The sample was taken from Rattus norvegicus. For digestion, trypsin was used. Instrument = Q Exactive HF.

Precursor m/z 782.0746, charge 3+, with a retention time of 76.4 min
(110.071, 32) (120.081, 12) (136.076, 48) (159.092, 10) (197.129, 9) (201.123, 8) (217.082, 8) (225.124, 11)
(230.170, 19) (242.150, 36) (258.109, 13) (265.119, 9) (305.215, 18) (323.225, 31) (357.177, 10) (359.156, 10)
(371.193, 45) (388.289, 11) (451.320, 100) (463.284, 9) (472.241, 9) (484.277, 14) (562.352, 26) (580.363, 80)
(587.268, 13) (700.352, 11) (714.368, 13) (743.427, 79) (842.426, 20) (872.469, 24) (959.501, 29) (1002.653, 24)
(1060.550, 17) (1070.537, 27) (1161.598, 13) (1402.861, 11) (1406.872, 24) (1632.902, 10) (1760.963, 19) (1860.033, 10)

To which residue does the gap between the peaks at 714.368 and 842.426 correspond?
Here the gap is 128.058, a match for glutamine (Q) with its residue mass of 128.059.

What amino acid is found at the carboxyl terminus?
Lysine, symbol K.

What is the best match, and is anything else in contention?
1. IQEITEQLDITTSEYEK[+304.2071] (prob. 99%)

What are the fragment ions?
y1: 451.320
y2: 580.363
y3: 743.427
y4: 872.469
y5: 959.501
y6: 1060.550
y7: 1161.598
b2: 242.150
b3: 371.193
b4: 484.277
b6: 714.368
b7: 842.426
b9: 1070.537
y2-H2O: 562.352
b2-NH3: 225.124
int SE: 217.082
int QE: 258.109
int QLD: 357.177
int TEQ: 359.156
int QEIT: 472.241
imm(Y): 136.076
whole tag: 305.215